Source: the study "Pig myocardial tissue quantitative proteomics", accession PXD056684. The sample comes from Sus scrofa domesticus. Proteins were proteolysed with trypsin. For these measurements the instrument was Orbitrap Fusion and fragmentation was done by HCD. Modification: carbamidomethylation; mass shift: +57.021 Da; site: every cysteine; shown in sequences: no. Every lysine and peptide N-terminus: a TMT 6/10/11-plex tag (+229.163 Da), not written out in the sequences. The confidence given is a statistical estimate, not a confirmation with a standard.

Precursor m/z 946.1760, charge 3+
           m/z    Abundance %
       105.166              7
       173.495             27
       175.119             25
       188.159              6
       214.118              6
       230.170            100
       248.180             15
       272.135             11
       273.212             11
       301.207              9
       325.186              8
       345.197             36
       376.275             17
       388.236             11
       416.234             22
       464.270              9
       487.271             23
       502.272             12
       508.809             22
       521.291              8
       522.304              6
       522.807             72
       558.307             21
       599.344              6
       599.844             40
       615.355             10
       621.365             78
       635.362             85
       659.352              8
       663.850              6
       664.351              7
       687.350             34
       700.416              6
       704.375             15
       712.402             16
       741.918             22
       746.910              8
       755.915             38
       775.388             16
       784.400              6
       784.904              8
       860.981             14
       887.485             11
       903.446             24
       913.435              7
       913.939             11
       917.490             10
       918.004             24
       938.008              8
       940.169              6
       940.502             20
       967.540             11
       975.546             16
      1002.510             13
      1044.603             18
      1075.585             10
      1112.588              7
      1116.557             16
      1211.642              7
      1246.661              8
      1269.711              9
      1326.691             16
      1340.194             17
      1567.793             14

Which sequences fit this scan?
DAAAEKPGAPGSPLNVQCLNVNR
Confidence in the match: 99%
Competing matches: none

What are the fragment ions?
[(175.119, "y1"), (214.118, "internal NV"), (230.170, "intact tag"), (272.135, "y2-NH3"), (325.186, "internal PLN"), (345.197, "b1"), (416.234, "b2"), (487.271, "b3"), (502.272, "y4"), (522.807, "b6++"), (558.307, "b4"), (599.844, "b8++"), (615.355, "y5"), (635.362, "b9++"), (659.352, "a5"), (663.850, "y11++"), (664.351, "y11++ 13C"), (687.350, "b5"), (712.402, "b11++"), (746.910, "b12-H2O++"), (755.915, "b12++"), (775.388, "y6"), (784.400, "y14++"), (784.904, "y14++ 13C"), (860.981, "b14++"), (903.446, "y7"), (918.004, "b15++"), (940.169, "precursor-H2O+++"), (940.502, "precursor-NH3+++"), (967.540, "b16++"), (1002.510, "y8"), (1044.603, "b6"), (1075.585, "y18++"), (1116.557, "y9"), (1246.661, "y22++"), (1269.711, "b9"), (1326.691, "y11"), (1567.793, "y14")]